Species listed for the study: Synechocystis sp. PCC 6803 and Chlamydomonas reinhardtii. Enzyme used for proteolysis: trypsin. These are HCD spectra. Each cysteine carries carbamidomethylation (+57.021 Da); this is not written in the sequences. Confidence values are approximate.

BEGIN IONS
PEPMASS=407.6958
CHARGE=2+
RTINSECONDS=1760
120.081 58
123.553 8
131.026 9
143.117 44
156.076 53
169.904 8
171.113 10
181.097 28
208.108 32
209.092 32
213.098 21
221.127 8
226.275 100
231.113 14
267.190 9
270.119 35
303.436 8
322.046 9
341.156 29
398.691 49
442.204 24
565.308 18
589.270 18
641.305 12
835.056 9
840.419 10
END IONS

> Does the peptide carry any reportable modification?
Negative.

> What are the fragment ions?
* 156.076 = y1
* 213.098 = y2
* 270.119 = y3
* 341.156 = y4
* 442.204 = y5
* 589.270 = y6
* 208.108 = b2-H2O
* 209.092 = b2-NH3
* 641.305 = b7-H2O
* 398.691 = precursor-H2O++
* 120.081 = imm(F)

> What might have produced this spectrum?
QPFTAGGH, 99%

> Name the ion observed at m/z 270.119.
The signal at m/z 270.119 corresponds to y3, namely the last 3 residues (GGH), charge 1+.

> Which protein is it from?
Uncharacterized protein (CHLRE_09g402300v5, A8J1J8, Chlamydomonas reinhardtii), residues 82 to 89.

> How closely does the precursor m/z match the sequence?
The deviation from the calculated m/z of 407.6958 is +0.1 ppm.